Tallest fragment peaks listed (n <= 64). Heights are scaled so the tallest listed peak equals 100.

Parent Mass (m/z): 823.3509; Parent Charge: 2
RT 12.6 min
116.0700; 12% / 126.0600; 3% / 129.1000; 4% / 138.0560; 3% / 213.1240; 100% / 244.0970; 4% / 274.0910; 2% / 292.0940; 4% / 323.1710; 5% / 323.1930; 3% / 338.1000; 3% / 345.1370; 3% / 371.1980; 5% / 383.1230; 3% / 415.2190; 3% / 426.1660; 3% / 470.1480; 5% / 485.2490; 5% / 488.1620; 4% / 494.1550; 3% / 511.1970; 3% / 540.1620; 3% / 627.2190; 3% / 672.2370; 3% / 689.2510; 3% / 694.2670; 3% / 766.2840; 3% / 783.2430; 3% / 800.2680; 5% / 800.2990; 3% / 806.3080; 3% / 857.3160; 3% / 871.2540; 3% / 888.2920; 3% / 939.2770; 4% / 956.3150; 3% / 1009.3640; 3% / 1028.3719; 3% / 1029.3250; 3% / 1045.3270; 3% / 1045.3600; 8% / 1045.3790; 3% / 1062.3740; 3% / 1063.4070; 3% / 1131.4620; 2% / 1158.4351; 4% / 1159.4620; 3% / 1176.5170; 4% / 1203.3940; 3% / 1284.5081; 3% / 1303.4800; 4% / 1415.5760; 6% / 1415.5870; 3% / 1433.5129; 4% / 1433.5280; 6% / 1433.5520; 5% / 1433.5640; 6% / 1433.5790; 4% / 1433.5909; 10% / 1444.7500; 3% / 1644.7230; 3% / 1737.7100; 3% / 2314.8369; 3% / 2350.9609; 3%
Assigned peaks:
m/z 116.0700: y1+
m/z 213.1240: y2+
m/z 244.0970: b2+
m/z 488.1620: b4+
m/z 689.2510: b6+
m/z 1063.4070: b10+
m/z 1433.5640: b13+
m/z 323.1710: y3-H2O+
m/z 470.1480: b4-H2O+
m/z 672.2370: b6-NH3+
m/z 800.2680: b7-H2O+
m/z 888.2920: b8-NH3+
m/z 1045.3790: b10-H2O+
m/z 1158.4351: b11-H2O+
m/z 1159.4620: b11-NH3+
m/z 1415.5760: b13-H2O+
m/z 345.1370: a3+
m/z 371.1980: internal-IEQ
Top hit: NEEDNSESSAIEQPP
Est. probability: 90%
Modified residues: none
Molecular formula: C65H100N18O32
Calculated monoisotopic mass: 1644.6751 Da
Mass error: +7.4 ppm
Bonds covered: 6 of 14
Protein match: NEDD4 family-interacting protein 2 (NDFIP2, Q9NV92)
Protein positions: 110-124
Organism: Homo sapiens

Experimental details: Species: Homo sapiens. The spectra come from peptides that were not subjected to protease digestion. Spectra from TripleTOF 5600.